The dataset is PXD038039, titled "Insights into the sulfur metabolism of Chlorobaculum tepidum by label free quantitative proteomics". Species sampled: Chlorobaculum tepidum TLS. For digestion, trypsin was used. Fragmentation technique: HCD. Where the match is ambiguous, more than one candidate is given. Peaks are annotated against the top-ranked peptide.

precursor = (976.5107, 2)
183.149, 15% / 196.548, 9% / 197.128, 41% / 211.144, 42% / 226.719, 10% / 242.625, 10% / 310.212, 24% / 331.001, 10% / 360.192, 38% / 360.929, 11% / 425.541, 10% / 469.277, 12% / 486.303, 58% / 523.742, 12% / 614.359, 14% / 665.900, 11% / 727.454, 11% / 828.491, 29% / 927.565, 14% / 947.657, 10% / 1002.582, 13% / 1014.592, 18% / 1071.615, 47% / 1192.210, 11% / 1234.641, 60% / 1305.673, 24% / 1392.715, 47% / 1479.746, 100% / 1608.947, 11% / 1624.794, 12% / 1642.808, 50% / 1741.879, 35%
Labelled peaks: y14 at 1479.746 | y11 at 1234.641 | y4 at 486.303 | y15 at 1642.808 | y10 at 1071.615 | y13 at 1392.715 | b2 at 211.144 | PV internal at 197.128 | PVY internal at 360.192 | y16 at 1741.879 | y7 at 828.491 | b3 at 310.212 | y12 at 1305.673 | y9 at 1014.592 | a2 at 183.149 | y5 at 614.359 | y8 at 927.565 | y4-NH3 at 469.277 | y15-H2O at 1624.794
ID: IPVYSSAM[+31.9898]GSVTLQPTLR [strong, 90%]
Elemental formula: C85H142N22O28S
Mass error: -0.8 ppm
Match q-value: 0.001
From protein: Uncharacterized protein (CT1804, Q8KBI3)
Residues: 341-358
Measured neutral mass: 1951.007 Da